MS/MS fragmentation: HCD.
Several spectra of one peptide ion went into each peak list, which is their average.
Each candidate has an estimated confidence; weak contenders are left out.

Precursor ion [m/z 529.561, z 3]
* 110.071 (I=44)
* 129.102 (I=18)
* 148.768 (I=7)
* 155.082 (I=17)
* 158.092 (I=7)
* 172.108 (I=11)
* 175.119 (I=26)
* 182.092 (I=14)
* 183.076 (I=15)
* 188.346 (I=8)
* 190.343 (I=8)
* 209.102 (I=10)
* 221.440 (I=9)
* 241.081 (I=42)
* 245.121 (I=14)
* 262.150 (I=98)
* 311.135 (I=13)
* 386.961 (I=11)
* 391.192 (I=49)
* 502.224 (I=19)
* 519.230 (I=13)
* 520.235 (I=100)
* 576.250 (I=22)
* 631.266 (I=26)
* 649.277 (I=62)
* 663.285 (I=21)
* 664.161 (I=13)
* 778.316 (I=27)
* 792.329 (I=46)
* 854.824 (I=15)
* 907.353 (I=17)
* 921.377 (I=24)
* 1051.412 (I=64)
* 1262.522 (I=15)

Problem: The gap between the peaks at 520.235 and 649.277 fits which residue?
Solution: A difference of 129.042 is observed; it matches glutamate (E), residue mass 129.043.

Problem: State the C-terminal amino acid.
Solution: R = arginine.

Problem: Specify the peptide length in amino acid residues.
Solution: Length: 14 residues.

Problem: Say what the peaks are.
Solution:
y4 520.235
y2 262.150
y9 1051.412
y5 649.277
y3 391.192
b8-NH3 792.329
imm(H) 110.071
y6 778.316
y1 175.119
y5-H2O 631.266
b9-NH3 921.377
b6-NH3 576.250
y4-H2O 502.224
y7 907.353
b2-NH3 183.076
y2-NH3 245.121
b2-H2O 182.092
b5-NH3 519.230
b3-NH3 311.135
a2 172.108
internal-AH 209.102
y1-NH3 158.092

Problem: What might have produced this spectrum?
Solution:
1. QAQAHGSEEEEESR	confident, 99%

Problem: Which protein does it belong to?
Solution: DnaJ homolog subfamily C member 17 (Dnajc17, Q91WT4), residues 106 to 119.

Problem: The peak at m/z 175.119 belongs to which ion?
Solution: The peak at m/z 175.119 is assigned to y1, which represents the last residue (R), charge 1+.

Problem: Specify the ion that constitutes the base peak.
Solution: The annotation at m/z 520.235 is y4, which stands for the last 4 residues (EESR), charge 1+.

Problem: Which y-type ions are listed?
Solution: y1, y2, y3, y4, y5, y6, y7 and y9.